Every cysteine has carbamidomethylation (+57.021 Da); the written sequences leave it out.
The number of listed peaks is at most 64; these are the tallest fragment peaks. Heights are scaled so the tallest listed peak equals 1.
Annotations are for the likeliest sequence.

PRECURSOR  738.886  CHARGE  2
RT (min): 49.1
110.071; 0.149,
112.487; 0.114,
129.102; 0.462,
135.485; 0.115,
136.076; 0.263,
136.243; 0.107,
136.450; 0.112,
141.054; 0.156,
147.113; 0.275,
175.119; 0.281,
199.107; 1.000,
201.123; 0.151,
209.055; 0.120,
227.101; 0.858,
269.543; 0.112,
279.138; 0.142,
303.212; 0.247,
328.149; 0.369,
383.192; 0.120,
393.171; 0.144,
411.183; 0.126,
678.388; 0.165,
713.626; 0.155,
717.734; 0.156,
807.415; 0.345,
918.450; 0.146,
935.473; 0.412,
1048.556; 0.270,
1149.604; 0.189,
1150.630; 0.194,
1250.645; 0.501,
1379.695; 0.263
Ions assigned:
199.107,a2
227.101,b2
129.102,y1-H2O
328.149,b3
147.113,y1
1379.695,y11
303.212,y2
1149.604,y9
678.388,y5
918.450,y7-NH3
411.183,b4-H2O
Candidate peptides:
* PETTLQEFVERK, probability 99%
Mods: none
Theoretical neutral mass: 1475.7620 Da
Share of listed intensity explained: 50%
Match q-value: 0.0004
From protein: DNA-directed RNA polymerase subunit beta (rpoB, A0A0K2GAJ6)
Protein's organism: Nitrospira moscoviensis
Stretches of unproven order: T4-E7, F8-E10

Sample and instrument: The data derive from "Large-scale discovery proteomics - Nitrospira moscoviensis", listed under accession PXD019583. The sample derives from Nitrospira moscoviensis. The enzyme used for digestion was trypsin. Spectra from Q Exactive.